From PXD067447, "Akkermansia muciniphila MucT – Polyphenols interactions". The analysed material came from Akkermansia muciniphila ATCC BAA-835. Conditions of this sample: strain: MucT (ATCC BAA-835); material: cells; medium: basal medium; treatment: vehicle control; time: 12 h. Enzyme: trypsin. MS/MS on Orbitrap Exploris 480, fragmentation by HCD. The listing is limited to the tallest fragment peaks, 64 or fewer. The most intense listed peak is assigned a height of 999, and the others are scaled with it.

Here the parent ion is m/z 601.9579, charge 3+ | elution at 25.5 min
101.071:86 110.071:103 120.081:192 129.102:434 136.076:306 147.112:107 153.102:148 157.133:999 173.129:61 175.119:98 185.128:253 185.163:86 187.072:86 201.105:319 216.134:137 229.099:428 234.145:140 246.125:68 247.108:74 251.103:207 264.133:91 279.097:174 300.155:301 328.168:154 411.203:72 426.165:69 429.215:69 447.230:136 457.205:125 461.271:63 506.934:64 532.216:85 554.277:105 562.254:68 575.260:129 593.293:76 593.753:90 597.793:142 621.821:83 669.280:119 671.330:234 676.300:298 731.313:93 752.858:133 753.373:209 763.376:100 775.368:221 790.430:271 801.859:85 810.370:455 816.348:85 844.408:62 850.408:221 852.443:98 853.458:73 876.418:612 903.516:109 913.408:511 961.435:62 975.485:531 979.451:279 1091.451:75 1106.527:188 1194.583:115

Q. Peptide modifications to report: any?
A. Nope.

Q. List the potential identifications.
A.
1. AIDYFSKESGNMNLSK, high

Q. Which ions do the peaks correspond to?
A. y1 at 147.112; y2 at 234.145; y4 at 461.271; y7 at 763.376; y8 at 850.408; y9 at 979.451; y10^2 at 554.277; y11 at 1194.583; y11^2 at 597.793; y12^2 at 671.330; y13^2 at 752.858; y14^2 at 810.370; b2 at 185.128; b3 at 300.155; y1-H2O at 129.102; y2-H2O at 216.134; y9-H2O at 961.435; y14-NH3^2 at 801.859; a2 at 157.133; int. DYF at 426.165; immonium F at 120.081; immonium Y at 136.076

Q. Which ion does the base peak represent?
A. m/z 157.133 represents a2, namely the first 2 residues (AI), charge 1+, minus CO.

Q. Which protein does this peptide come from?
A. TPR repeat-containing protein (Amuc_1776, B2UMN8), residues 596 to 611.

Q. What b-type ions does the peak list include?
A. b2 and b3.

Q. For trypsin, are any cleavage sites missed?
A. 1 in total, after K7.